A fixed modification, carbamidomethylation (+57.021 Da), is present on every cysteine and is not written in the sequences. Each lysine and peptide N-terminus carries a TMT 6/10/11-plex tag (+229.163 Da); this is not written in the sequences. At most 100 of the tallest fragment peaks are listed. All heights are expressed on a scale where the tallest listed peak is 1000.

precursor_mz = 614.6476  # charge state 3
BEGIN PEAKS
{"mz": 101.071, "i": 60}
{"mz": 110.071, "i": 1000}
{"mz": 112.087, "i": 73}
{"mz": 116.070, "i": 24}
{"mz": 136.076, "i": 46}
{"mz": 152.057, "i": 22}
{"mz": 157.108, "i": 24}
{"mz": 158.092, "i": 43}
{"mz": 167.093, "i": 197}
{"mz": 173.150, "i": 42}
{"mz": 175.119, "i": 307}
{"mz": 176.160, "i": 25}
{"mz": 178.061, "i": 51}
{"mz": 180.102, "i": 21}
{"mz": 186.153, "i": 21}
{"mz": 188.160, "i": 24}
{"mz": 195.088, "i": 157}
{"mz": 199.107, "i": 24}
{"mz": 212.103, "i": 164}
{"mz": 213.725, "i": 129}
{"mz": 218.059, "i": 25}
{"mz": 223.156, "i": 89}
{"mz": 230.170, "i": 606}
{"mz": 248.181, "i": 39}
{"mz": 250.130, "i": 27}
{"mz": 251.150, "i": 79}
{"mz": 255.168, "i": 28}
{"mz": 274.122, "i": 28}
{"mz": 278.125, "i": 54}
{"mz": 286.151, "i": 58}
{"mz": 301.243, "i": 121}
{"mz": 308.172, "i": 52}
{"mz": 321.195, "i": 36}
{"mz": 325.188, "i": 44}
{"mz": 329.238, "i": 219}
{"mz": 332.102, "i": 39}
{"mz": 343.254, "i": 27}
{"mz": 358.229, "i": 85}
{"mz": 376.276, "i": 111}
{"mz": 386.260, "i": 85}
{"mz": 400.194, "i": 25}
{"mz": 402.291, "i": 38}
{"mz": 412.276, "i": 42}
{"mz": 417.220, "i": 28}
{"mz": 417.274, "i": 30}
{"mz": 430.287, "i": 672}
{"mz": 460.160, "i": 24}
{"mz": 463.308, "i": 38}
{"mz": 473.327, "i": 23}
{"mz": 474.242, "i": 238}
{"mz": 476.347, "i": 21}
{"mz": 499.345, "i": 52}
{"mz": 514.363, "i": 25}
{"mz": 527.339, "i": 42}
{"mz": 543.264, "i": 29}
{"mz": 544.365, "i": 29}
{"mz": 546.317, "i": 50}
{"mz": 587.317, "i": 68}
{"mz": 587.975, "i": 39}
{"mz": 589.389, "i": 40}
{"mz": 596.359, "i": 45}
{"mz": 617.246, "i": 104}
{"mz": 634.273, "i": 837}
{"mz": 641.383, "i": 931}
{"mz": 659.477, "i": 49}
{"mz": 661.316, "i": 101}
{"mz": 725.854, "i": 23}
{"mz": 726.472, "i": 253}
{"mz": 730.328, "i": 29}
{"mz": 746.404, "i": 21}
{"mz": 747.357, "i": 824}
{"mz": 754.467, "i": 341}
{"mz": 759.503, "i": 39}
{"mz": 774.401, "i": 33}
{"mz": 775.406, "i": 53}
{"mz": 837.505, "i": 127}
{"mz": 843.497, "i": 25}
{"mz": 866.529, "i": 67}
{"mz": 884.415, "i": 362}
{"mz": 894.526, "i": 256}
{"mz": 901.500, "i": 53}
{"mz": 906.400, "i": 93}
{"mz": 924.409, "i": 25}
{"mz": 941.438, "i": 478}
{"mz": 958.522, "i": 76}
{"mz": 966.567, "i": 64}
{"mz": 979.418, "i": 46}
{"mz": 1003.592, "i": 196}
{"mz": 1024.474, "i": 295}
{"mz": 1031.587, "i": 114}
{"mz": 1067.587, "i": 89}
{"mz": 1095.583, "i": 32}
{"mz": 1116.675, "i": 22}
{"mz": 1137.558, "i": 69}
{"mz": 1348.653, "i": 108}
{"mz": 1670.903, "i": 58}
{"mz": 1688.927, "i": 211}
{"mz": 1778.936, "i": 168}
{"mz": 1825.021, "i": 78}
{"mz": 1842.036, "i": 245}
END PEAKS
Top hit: VTPNLM[+15.9949]GHLCGNQR - 0.99
Monoisotopic mass: 1840.9239 Da
Explained intensity: 77%
Backbone bonds with an ion: 12 of 13
Order taken from the database: N12-Q13
Ions assigned:
mz,ion
101.071,imm(Q)
110.071,imm(H)
112.087,imm(R-NH3)
157.108,y1-H2O
158.092,y1-NH3
167.093,int GH-CO
175.119,y1
195.088,int GH
199.107,int TP
212.103,int PN
218.059,int CG
223.156,int HL-CO
230.170,whole tag
251.150,int HL
274.122,int LC
286.151,y2-NH3
301.243,a1
308.172,int GHL
325.188,int PNL
329.238,b1
332.102,int CGN
400.194,y3-NH3
402.291,a2
412.276,b2-H2O
417.220,y3
430.287,b2
460.160,int CGNQ
474.242,y4
499.345,a3
527.339,b3
617.246,y5-NH3
634.273,y5
641.383,b4
726.472,a5
730.328,y6-NH3
747.357,y6
754.467,b5
837.505,b6-CH4SO
884.415,y7
894.526,b7-CH4SO
901.500,b6
924.409,y8-NH3
941.438,y8
958.522,b7
1024.474,y9-CH4SO
1031.587,b8-CH4SO
1067.587,a8
1095.583,b8
1137.558,y10-CH4SO
1348.653,y12-CH4SO

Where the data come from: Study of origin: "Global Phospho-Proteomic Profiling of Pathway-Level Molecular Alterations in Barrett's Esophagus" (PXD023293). The sample was taken from Homo sapiens. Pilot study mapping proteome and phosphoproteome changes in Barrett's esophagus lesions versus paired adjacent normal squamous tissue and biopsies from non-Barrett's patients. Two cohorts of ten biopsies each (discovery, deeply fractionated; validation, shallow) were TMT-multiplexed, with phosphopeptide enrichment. Conditions of this sample: material: esophageal biopsy; multiplexed: Barrett's esophagus, paired adjacent normal and non-Barrett's control biopsies. The protein sample was treated with trypsin for digestion. Tandem mass spectra were obtained on Q Exactive HF-X. These are deconvoluted peaks, so an ion of higher charge, the precursor included, can appear at its 1+ m/z.